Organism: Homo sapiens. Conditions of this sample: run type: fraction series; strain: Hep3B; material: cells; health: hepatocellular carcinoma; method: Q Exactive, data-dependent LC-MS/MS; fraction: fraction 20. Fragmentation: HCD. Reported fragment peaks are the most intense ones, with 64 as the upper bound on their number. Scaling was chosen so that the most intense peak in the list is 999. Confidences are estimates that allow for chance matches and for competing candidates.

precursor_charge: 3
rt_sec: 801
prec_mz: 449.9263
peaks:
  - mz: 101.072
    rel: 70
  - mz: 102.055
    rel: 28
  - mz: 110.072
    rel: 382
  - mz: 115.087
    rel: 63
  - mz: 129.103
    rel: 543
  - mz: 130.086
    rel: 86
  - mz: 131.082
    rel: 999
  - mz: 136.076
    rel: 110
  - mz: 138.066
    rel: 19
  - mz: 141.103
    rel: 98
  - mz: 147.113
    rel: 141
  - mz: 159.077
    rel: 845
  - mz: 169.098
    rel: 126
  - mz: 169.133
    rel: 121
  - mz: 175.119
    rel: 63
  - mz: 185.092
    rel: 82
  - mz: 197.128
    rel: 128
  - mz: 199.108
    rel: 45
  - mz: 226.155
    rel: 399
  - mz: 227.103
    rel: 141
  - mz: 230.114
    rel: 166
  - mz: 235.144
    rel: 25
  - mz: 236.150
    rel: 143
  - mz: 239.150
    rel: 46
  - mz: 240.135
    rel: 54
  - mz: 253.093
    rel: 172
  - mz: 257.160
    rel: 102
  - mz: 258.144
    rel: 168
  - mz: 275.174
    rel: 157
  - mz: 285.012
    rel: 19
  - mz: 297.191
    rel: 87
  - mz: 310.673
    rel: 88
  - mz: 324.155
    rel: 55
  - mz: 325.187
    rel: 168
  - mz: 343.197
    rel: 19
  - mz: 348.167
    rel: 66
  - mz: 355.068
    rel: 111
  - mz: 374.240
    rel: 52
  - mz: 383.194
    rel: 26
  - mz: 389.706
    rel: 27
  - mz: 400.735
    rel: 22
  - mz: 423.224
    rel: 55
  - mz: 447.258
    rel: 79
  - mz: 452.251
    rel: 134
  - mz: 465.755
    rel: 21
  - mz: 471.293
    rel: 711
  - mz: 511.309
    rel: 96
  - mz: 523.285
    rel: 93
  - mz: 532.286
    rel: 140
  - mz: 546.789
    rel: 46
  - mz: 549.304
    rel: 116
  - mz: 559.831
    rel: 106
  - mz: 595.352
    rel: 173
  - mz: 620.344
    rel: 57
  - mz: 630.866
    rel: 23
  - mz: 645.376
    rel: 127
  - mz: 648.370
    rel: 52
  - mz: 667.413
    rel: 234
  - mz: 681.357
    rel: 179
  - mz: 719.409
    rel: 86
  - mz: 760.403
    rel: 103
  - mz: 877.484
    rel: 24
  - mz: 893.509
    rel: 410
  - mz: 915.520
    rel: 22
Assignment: SAAPKPEPVPVQK (confident)
Theoretical neutral mass: 1346.7558 Da
Error: +0.9 ppm
Backbone bonds with an ion: 11 of 12
Source protein: PDZ and LIM domain protein 5 (PDLIM5, Q96HC4)
Protein positions: 85-97
Taxon: Homo sapiens
Measured neutral mass: 1346.757 Da
Fragment annotation: immonium Q = 101.072, immonium E = 102.055, y1-H2O = 129.103, y1-NH3 = 130.086, a2 = 131.082, int AP-CO = 141.103, y1 = 147.113, b2 = 159.077, int AP = 169.098, int PV-CO = 169.133, int PV = 197.128, int PE-CO = 199.108, int PK = 226.155, int PE = 227.103, b3 = 230.114, y4^2 = 236.150, int AAP = 240.135, y2-H2O = 257.160, y2-NH3 = 258.144, y2 = 275.174, int APK = 297.191, int PEP = 324.155, int PVQ = 325.187, y3 = 374.240, b8^2 = 389.706, int PEPV = 423.224, y8^2 = 447.258, int PKPE = 452.251, y4 = 471.293, y9^2 = 511.309, int PKPEP = 549.304, y10^2 = 559.831, y11^2 = 595.352, y12^2 = 630.866, int PKPEPV = 648.370, y6 = 667.413, b7 = 681.357, b8-H2O = 760.403, b9 = 877.484, y8 = 893.509